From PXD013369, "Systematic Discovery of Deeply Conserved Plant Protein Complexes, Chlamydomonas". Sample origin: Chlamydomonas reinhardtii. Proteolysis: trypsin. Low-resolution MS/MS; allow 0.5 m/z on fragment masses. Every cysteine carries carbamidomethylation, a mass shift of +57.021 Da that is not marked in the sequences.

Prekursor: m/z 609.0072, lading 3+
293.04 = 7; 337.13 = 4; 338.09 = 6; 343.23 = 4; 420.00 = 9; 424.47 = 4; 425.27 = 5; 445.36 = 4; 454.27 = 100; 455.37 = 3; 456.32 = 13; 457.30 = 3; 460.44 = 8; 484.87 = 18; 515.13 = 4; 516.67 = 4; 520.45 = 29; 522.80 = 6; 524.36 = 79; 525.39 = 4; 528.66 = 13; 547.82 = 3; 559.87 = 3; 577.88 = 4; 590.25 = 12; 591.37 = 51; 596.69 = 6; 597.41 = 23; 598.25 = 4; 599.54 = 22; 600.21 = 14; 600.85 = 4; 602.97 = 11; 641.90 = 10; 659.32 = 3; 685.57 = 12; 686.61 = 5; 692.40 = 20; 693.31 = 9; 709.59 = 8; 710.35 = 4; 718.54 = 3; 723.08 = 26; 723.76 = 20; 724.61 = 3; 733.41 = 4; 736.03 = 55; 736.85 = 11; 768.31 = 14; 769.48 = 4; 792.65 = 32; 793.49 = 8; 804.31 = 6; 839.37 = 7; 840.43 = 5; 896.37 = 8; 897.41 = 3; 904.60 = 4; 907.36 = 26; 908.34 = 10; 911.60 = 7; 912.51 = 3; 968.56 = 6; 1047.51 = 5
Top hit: QLLSTQDAGPEPVTLKK (confidence 0.99)
Modifications: none
Calculated mass: 1823.9993 Da
Error: +0.3 ppm
Intensity explained: 32%
Bond coverage: 9 of 16
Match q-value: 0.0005
Protein: tripeptidyl-peptidase II (CHLRE_16g675350v5, A0A2K3CVF8)
Organism: Chlamydomonas reinhardtii
Residues whose order the peaks leave open: Q1-L2, P10-E11, P12-K17
Ions assigned:
685.57  y6
911.60  y8
456.32  y8(2+)
968.56  y9
484.87  y9(2+)
520.45  y10(2+)
577.88  y11(2+)
641.90  y12(2+)
692.40  y13(2+)
736.03  y14(2+)
792.65  y15(2+)
528.66  y15(3+)
425.27  b4-NH3
768.31  b7-H2O
602.97  precursor-H2O(3+)
686.61  y6 isotope
769.48  b7-H2O isotope
912.51  y8 isotope